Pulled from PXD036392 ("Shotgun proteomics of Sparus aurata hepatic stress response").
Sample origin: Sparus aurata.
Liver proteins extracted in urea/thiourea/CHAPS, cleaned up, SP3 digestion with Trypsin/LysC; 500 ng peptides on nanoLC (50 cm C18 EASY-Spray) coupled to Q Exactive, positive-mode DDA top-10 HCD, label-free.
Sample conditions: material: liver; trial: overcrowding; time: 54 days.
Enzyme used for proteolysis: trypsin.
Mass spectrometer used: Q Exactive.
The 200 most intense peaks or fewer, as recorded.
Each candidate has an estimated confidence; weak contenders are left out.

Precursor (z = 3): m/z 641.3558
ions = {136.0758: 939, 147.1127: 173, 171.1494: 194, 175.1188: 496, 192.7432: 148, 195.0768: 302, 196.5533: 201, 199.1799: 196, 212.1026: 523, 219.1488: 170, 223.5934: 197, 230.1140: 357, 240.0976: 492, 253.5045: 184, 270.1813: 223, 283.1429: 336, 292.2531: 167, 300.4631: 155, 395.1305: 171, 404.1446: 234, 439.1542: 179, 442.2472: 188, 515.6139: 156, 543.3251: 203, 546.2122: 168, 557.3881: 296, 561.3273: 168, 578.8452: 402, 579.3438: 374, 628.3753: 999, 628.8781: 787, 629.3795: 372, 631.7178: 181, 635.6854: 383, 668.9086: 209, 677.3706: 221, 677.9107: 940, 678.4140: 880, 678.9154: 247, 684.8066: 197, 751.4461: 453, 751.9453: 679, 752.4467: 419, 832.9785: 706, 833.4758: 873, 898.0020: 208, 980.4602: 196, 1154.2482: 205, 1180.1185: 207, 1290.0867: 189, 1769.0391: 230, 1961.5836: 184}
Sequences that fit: {"QEYFVVAATLQDIIRR": "high"}
Calculated mass: 1921.0421 Da
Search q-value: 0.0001
Ions assigned: 628.3753 (y11^2+) | 677.9107 (y12^2+) | 136.0758 (immonium Y) | 678.4140 (y12^2+ isotope) | 833.4758 (y14^2+ isotope) | 628.8781 (y11^2+ isotope) | 832.9785 (y14^2+) | 751.9453 (y13^2+ isotope) | 175.1188 (y1) | 240.0976 (b2-H2O) | 751.4461 (y13^2+) | 752.4467 (y13^2+ 2nd isotope) | 578.8452 (y10^2+) | 635.6854 (parent-NH3^3+) | 579.3438 (y10^2+ isotope) | 629.3795 (y11^2+ 2nd isotope) | 230.1140 (a2) | 557.3881 (y4) | 678.9154 (y12^2+ 2nd isotope) | 404.1446 (b3-NH3) | 270.1813 (VVA internal) | 668.9086 (y12-H2O^2+) | 543.3251 (y9^2+)